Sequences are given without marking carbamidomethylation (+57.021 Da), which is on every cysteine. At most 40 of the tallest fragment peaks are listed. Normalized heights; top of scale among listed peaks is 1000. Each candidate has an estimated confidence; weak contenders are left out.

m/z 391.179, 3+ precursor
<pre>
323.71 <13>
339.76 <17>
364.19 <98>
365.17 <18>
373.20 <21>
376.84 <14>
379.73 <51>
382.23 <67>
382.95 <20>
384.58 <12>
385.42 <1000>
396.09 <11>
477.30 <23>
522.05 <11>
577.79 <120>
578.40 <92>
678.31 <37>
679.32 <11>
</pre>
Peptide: QYKCDICGK
P(correct): 0.98
Chemical formula: C48H78N14O16S2 | Intensity explained: 73% | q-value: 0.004 | Neutral mass: 1170.515 Da | Residues whose order the peaks leave open: Q1-D5, C7-K9
Explained peaks: y3 at 364.19, y3 iso1 at 365.17, parent-18(3+) at 385.42, y4 at 477.30, b5-17 at 678.31, b5-17 iso1 at 679.32

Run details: Experimental condition: run type: standard; material: synthetic tryptic peptide pool. For these measurements the instrument was Orbitrap Fusion ETD and fragmentation was done by CID. MS2 resolution: low (0.5 m/z tolerance). The sample consists of synthetic peptides.